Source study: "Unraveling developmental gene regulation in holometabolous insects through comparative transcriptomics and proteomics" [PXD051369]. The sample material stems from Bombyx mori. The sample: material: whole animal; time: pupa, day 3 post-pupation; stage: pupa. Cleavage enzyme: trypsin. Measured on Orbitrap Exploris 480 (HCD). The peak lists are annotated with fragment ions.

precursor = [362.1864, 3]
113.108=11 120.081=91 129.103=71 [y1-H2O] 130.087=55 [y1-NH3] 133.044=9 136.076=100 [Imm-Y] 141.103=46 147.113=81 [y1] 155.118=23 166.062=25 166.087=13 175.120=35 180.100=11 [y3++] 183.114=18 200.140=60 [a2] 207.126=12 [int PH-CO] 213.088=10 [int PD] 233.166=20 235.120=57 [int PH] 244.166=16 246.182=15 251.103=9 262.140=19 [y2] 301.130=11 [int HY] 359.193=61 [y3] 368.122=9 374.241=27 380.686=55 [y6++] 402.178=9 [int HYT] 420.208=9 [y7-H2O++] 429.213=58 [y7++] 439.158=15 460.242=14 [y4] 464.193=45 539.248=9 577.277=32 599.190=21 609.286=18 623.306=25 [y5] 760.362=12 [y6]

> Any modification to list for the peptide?
No, there is none to report.

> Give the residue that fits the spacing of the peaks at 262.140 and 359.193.
The match is proline (P): gap 97.053, residue mass 97.053.

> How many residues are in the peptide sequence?
Its length is 9 residues.

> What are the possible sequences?
NIPHYTPDK (near certain, 99%)